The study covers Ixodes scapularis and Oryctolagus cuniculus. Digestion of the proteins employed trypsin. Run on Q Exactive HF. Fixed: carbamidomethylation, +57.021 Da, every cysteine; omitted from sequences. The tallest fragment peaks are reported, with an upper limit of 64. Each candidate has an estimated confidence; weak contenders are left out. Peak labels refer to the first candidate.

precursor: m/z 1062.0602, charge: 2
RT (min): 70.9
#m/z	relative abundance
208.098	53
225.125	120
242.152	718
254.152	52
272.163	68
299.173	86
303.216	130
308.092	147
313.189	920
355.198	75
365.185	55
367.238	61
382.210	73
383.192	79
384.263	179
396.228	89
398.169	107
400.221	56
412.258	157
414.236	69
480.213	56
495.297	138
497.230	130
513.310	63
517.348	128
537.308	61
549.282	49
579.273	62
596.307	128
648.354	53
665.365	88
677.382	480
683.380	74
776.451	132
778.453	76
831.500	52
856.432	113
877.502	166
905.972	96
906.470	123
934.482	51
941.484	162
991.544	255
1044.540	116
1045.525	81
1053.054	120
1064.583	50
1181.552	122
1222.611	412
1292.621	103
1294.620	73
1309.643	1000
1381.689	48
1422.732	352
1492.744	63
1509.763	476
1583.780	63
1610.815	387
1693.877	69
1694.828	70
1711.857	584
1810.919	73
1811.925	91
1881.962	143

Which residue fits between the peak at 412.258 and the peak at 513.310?
That is a gap of 101.052, so it matches threonine (T) (residue mass 101.048).

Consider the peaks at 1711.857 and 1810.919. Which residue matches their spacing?
The match is valine (V): gap 99.062, residue mass 99.068.

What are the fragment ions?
[(303.22, "y2"), (517.35, "y4"), (677.38, "y5"), (776.45, "y6"), (877.50, "y7"), (991.54, "y8"), (1222.61, "y10"), (1309.64, "y11"), (1422.73, "y12"), (1509.76, "y13"), (1610.82, "y14"), (1711.86, "y15"), (856.43, "y15++"), (1810.92, "y16"), (905.97, "y16++"), (1881.96, "y17"), (941.48, "y17++"), (242.15, "b2"), (313.19, "b3"), (412.26, "b4"), (513.31, "b5"), (1292.62, "y11-NH3"), (1492.74, "y13-NH3"), (1694.83, "y15-NH3"), (225.13, "b2-NH3"), (495.30, "b5-H2O"), (683.38, "b7-H2O"), (384.26, "a4"), (1053.05, "parent-H2O++"), (254.15, "internal AVT-H2O"), (272.16, "internal AVT"), (299.17, "internal QAV"), (400.22, "internal QAVT"), (906.47, "y16++ iso1"), (1811.93, "y16 iso1")]

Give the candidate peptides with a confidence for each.
LQAVTTSLSCANTVCTLRK, probability 0.99